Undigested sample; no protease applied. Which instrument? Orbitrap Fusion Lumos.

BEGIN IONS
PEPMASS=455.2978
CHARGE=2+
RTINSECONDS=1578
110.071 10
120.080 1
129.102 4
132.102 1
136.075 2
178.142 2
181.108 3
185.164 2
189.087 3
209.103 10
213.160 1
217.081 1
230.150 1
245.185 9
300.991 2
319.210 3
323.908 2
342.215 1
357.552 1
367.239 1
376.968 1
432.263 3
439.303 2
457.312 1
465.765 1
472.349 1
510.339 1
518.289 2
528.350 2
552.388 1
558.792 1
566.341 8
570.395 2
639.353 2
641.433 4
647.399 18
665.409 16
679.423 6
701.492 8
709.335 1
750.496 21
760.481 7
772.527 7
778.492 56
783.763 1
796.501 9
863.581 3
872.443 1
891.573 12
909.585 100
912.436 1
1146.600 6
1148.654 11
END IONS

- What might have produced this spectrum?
  #1 HAKTKVLL 99%

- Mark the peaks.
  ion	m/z
y1	132.102
y2	245.185
y4	472.349
y6	701.492
y7	772.527
b2	209.103
b5	566.341
b6	665.409
b7	778.492
b6-18	647.399
b7-18	760.481
a2	181.108
a7	750.496
precursor	909.585
internal VL-28	185.164
internal VL	213.160
internal KT	230.150
internal KTKV	457.312
H immonium	110.071

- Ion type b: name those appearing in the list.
  b2, b5, b6 and b7.